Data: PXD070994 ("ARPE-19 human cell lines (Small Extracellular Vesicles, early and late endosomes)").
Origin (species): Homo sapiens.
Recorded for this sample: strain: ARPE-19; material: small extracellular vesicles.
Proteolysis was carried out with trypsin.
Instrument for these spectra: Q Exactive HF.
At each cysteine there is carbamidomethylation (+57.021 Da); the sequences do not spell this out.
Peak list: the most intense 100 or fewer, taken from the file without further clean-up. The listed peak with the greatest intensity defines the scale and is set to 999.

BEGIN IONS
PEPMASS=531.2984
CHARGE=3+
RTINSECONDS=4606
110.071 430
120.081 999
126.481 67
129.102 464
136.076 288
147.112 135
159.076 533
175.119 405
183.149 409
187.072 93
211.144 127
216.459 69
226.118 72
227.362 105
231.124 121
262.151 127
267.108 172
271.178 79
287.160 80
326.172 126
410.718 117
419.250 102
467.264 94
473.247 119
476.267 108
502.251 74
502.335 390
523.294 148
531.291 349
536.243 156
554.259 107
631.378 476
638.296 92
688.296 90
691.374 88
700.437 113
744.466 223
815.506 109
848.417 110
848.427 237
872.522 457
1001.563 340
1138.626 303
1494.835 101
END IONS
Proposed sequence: PLDKHEGALETLLR
Probability correct: 99%
Mods: none; Elemental formula: C70H118N20O22; Precursor error: +0.3 ppm; Backbone bonds with an ion: 11 of 13; Protein match: Programmed cell death 6-interacting protein (PDCD6IP, Q8WUM4); Organism: Homo sapiens; Residues the ladder does not order: T11-L13
What each peak is: {"175.119": "y(1)", "502.335": "y(4)", "631.378": "y(5)", "744.466": "y(6)", "815.506": "y(7)", "872.522": "y(8)", "1001.563": "y(9)", "1138.626": "y(10)", "691.374": "y(12) 2+", "1494.835": "y(13)", "211.144": "b(2)", "326.172": "b(3)", "848.427": "b(8)", "271.178": "y(2)-NH3", "287.160": "b(5)-H2O 2+", "183.149": "a(2)", "159.076": "int EG-CO", "187.072": "int EG", "267.108": "int HE", "110.071": "imm(H)"}